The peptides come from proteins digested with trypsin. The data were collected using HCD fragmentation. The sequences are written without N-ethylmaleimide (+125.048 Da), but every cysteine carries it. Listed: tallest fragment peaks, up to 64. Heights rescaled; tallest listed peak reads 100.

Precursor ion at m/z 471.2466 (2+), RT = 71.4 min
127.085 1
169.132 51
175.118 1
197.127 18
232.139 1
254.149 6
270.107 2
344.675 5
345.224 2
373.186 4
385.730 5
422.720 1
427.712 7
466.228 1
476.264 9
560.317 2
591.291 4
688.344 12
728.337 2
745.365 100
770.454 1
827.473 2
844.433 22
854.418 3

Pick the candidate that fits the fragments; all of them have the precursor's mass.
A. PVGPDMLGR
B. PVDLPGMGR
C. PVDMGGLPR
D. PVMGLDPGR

A

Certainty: very strong, 99%
Identified fragments:
  169.132 a(2)
  175.118 y(1)
  197.127 b(2)
  232.139 y(2)
  254.149 b(3)
  270.107 int(GPD)
  344.675 y(6)++
  345.224 y(3)
  373.186 y(7)++
  422.720 y(8)++
  466.228 b(5)
  476.264 y(4)
  591.291 y(5)
  688.344 y(6)
  728.337 y(7)-NH3
  745.365 y(7)
  844.433 y(8)